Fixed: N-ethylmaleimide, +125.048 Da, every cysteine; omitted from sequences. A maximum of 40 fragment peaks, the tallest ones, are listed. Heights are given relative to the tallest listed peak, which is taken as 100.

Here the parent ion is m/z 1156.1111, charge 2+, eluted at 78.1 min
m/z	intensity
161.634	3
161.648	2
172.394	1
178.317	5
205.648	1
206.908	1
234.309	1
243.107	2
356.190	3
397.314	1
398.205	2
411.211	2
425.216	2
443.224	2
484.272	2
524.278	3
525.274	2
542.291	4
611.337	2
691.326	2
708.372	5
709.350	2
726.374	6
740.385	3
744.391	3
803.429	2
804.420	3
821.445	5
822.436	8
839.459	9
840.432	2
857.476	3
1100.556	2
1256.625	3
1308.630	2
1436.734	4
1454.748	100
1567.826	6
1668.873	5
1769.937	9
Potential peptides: {"LNQSVTTIPTVGFNVETVTYK": "firm"}
Modifications: none; Formula: C104H167N25O34; Mass error: -1.3 ppm; Backbone bonds with an ion: 10 of 20; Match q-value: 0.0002; Neutral mass: 2310.208 Da; Stretches of unproven order: L1-Q3, P9-G12, F13-N14, T17-K21
Peak identities:
243.107: NQ internal
356.190: b(3)
425.216: b(4)-H2O
443.224: b(4)
524.278: b(5)-H2O
525.274: b(5)-NH3
542.291: b(5)
611.337: y(5)
726.374: b(7)-H2O
740.385: y(6)
744.391: b(7)
821.445: y(7)-H2O
822.436: y(7)-NH3
839.459: y(7)
840.432: b(8)-NH3
857.476: b(8)
1100.556: y(9)
1436.734: y(13)-H2O
1454.748: y(13)
1567.826: y(14)
1668.873: y(15)
1769.937: y(16)

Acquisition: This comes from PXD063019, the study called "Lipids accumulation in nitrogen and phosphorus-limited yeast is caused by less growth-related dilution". The study's record names Yarrowia lipolytica and Rhodotorula toruloides. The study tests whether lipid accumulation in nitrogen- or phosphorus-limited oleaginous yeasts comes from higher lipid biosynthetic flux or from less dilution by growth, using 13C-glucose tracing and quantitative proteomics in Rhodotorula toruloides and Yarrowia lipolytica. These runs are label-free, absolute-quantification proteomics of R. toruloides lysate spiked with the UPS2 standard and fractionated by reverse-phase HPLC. Digestion: trypsin. Peptide fragmentation: HCD.